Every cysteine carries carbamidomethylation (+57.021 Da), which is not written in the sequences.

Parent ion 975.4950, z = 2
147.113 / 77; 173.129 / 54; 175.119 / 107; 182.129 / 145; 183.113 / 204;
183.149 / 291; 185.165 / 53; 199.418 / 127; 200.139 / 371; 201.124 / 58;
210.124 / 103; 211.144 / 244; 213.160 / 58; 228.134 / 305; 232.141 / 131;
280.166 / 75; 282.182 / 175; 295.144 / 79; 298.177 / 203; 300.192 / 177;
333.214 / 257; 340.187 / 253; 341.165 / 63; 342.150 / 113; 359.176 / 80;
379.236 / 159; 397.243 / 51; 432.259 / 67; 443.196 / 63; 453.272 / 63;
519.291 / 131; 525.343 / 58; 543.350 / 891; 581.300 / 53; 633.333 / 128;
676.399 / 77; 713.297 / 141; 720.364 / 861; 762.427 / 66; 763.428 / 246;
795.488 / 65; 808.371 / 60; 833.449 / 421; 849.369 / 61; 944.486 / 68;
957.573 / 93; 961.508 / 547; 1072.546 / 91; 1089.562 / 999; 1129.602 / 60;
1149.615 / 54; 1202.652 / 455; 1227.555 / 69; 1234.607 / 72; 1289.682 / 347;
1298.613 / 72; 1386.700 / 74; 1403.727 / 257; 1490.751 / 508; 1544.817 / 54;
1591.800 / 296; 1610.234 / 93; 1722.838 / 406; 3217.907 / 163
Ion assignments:
173.13	internal SI-CO
175.12	y1+
183.11	internal SI-H2O
200.14	a2+
201.12	internal SI
210.12	b2-H2O+
228.13	b2+
232.14	y2+
341.17	b3-H2O+
342.15	b3-NH3+
359.18	b3+
432.26	y4+
443.20	b4-NH3+
519.29	y5+
633.33	y6+
720.36	y7+
833.45	y8+
944.49	y9-NH3+
961.51	y9+
1072.55	y10-NH3+
1089.56	y10+
1202.65	y11+
1289.68	y12+
1386.70	y13-NH3+
1403.73	y13+
1490.75	y14+
1591.80	y15+
1722.84	y16+
Proposed sequence: QVMTSNSIQQISNSSLGR
How sure: good, 90%
Also possible: nothing close
Molecular formula: C78H136N26O30S
Error: +6.1 ppm
Observed mass: 1948.975 Da

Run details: Species sampled: Schistosoma mansoni. Sample conditions: material: esophageal fragment; time: adult, 45 days after mouse infection. For digestion, trypsin was used.